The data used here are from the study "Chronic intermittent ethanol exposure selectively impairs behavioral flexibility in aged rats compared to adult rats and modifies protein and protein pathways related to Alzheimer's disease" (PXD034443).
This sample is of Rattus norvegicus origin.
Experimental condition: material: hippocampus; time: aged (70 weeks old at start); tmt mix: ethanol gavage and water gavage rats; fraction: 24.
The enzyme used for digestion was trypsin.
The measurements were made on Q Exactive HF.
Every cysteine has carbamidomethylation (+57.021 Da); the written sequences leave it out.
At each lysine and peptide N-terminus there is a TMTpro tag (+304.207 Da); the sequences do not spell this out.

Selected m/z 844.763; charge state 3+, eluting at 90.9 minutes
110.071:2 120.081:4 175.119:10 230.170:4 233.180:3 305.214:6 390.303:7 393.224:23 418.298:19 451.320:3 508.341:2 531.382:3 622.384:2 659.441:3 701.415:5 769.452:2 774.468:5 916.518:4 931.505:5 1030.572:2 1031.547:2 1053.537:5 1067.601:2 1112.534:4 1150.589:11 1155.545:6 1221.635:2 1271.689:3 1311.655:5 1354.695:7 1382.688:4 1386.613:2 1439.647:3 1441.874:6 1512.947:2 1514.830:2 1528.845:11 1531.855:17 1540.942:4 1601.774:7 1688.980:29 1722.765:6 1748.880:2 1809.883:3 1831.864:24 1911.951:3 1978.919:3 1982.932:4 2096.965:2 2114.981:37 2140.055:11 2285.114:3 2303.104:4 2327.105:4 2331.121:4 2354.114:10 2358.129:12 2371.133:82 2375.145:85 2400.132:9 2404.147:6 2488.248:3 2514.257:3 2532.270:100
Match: no peptide assigned
Precursor neutral mass: 2531.267 Da